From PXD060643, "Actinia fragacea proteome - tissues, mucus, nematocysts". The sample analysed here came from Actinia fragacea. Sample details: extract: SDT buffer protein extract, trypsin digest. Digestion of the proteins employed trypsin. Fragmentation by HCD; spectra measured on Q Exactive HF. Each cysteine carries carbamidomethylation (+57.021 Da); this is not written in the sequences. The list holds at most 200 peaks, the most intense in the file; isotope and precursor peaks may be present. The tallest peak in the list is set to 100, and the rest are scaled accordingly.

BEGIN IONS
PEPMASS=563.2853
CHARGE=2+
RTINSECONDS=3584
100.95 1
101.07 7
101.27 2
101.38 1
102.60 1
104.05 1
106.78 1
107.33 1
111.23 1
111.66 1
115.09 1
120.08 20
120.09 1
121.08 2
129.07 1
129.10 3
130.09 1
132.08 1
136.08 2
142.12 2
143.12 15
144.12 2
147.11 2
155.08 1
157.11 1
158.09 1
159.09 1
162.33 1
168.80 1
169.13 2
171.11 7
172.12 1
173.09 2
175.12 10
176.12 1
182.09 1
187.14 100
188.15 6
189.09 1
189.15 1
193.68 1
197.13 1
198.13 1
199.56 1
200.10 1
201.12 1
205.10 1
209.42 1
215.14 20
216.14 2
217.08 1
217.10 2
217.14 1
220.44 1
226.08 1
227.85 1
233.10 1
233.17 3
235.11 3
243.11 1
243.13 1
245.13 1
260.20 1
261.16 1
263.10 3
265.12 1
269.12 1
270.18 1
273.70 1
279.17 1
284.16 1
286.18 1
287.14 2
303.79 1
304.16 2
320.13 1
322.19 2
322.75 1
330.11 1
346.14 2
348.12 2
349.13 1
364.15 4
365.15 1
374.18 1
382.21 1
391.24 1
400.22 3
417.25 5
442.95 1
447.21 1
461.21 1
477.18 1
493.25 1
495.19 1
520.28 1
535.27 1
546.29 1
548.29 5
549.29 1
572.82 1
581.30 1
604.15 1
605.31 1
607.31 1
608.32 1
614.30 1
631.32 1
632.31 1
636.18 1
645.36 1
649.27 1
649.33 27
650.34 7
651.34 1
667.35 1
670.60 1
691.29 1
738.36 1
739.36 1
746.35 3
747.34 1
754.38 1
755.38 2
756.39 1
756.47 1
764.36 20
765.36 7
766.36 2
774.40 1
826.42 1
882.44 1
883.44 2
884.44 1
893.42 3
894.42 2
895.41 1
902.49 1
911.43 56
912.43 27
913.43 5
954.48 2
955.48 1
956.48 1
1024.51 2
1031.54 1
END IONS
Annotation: 175.12 [y1], 304.16 [y2], 417.25 [y3], 548.29 [y4], 649.33 [y5], 764.36 [y6], 911.43 [y7], 1024.51 [y8], 215.14 [b2], 157.11 [y1-H2O], 158.09 [y1-NH3], 287.14 [y2-NH3], 400.22 [y3-NH3], 631.32 [y5-H2O], 632.31 [y5-NH3], 746.35 [y6-H2O], 747.34 [y6-NH3], 893.42 [y7-H2O], 447.21 [y7-H2O²⁺], 197.13 [b2-H2O], 187.14 [a2], 189.09 [internal-DT-CO], 205.10 [internal-TM-CO], 217.08 [internal-DT], 217.14 [internal-ML-CO], 233.10 [internal-TM], 233.17 [internal-LF-CO], 235.11 [internal-FD-CO], 243.13 [internal-LE], 245.13 [internal-ML], 261.16 [internal-LF], 263.10 [internal-FD], 330.11 [internal-DTM-H2O], 346.14 [internal-FDT-H2O], 348.12 [internal-DTM], 364.15 [internal-FDT], 374.18 [internal-MLE], 461.21 [internal-DTML], 495.19 [internal-FDTM], 104.05 [imm M], 120.08 [imm F], 121.08 [imm F isotope], 176.12 [y1 isotope], 188.15 [a2 isotope], 216.14 [b2 isotope], 349.13 [internal-DTM isotope], 365.15 [internal-FDT isotope], 549.29 [y4 isotope], 650.34 [y5 isotope], 651.34 [y5 2nd isotope], 765.36 [y6 isotope], 766.36 [y6 2nd isotope], 894.42 [y7-H2O isotope], 912.43 [y7 isotope], 913.43 [y7 2nd isotope]
Candidate: TLFDTMLER
Confidence in the match: 99%
Modifications: none
Formula: C49H80N12O16S
Precursor mass error: +2.2 ppm
Matched intensity: 77%
Backbone bonds with an ion: 8 of 8
Precursor neutral mass: 1124.556 Da
Order not fixed by the main ion series: none